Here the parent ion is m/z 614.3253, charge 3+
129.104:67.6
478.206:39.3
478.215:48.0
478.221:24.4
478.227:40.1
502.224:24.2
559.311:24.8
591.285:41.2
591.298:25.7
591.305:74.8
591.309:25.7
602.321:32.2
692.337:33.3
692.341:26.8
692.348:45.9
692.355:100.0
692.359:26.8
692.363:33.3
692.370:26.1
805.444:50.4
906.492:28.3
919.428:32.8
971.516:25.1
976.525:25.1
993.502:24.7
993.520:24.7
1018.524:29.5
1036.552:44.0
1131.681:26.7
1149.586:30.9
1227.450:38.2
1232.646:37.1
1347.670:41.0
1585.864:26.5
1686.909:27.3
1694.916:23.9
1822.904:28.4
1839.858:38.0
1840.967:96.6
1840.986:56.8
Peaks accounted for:
478.215  y4
591.298  y5
692.348  y6
805.444  y7
906.492  y8
993.502  y9
1585.864  y14
1686.909  y15
1036.552  b10
1149.586  b11
976.525  y9-NH3
502.224  b5-H2O
1018.524  b10-H2O
1232.646  b12-H2O
1840.967  prec
Match: GPTTYKVTSTLTIKESD 99%
PTMs: none
Monoisotopic mass: 1839.9466 Da
Mass error: +4.1 ppm
Cleavages seen: 8 of 16
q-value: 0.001
Measured neutral mass: 1839.954 Da

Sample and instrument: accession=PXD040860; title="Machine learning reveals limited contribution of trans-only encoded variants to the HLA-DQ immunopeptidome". Species: Homo sapiens. The sample: run type: fraction series; strain: IHW09093; material: HLA-homozygous B lymphoblastoid cells; medium: RPMI with 15% fetal bovine serum and sodium pyruvate; extract: HLA-DQ-bound peptides (SPVL3 antibody affinity eluate); fraction: RP-HPLC fraction 19. Which protease was used? None; the peptides were measured undigested. MS instrument: TripleTOF 5600.